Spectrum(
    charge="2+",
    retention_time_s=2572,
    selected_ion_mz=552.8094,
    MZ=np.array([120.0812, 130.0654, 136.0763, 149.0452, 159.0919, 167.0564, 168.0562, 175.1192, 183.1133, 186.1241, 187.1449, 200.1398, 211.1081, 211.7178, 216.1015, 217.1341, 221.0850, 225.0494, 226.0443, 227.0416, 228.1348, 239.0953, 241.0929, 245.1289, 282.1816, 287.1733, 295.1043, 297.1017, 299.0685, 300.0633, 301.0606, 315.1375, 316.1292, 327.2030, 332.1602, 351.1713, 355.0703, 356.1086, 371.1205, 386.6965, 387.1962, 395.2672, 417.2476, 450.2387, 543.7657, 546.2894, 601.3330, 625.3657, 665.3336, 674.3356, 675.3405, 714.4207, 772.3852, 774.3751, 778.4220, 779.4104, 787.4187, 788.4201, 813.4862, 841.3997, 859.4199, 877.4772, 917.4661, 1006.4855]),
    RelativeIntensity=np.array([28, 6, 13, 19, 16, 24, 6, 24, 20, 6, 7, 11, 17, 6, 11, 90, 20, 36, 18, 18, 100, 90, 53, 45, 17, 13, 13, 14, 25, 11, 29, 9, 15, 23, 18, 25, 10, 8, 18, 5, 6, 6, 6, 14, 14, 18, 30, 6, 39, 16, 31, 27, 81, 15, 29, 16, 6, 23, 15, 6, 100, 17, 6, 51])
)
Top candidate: LNVLSQVM[+15.9949]GK (99%)
Mods: oxidation on M8
Chemical formula: C47H85N13O15S
Monoisotopic mass: 1103.6009 Da
Precursor error: +3.0 ppm
Explained intensity: 24%
Observed mass: 1103.604 Da
Matched peaks: 351.1713: y3, 450.2387: y4, 665.3336: y6, 778.4220: y7, 877.4772: y8, 228.1348: b2, 327.2030: b3, 186.1241: y2-18, 287.1733: y3-64, 601.3330: y6-64, 714.4207: y7-64, 813.4862: y8-64, 211.1081: b2-17, 200.1398: a2

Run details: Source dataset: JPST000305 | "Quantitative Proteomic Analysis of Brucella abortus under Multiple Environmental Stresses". Sample from Brucella abortus. Sample details: strain: 104-M; material: cells. Proteolytic enzyme: trypsin. Tandem mass spectra were obtained on Q Exactive.